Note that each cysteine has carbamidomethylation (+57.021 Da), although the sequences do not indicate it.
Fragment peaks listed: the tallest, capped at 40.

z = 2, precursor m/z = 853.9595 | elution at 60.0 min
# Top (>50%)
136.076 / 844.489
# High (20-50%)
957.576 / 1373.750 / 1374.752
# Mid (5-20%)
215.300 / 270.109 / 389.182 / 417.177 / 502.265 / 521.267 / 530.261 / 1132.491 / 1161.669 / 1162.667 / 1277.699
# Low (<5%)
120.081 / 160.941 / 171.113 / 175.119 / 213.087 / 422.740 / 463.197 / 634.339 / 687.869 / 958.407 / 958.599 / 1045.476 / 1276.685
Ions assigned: imm F = 120.08 | imm Y = 136.08 | b2+ = 171.11 | y1+ = 175.12 | int PD = 213.09 | int PDG = 270.11 | int PDGF = 417.18 | y8++ = 422.74 | y5+ = 521.27 | int PDGFL = 530.26 | y8+ = 844.49 | y9+ = 957.58 | y11+ = 1161.67 | y12+ = 1276.69 | y12+ isotope = 1277.70 | y13+ = 1373.75 | y13+ isotope = 1374.75
Peptide matches:
1. GLYPDGFLPLIGTTSR	99%
Modified residues: none
Elemental formula: C79H123N19O23
Explained intensity: 80%
Backbone bonds with an ion: 8 of 15
Observed mass: 1705.904 Da
Order taken from the database: G1-L2, G6-F7, P9-I11, G12-S15

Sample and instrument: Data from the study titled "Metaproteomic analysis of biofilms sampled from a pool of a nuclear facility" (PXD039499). Biofilms were scraped from the walls of a nuclear facility storage pool at four locations. Each sample was analysed once by metaproteomics to identify taxa and compare the functions of the two main genera. Sample conditions: organism: biofilm bacterial community (Sphingomonas, Caulobacter, Acidovorax); material: biofilm scraped from pool wall; setting: storage pool for radioactive materials in a nuclear facility. Digestion was done with trypsin. Instrument | Q Exactive HF.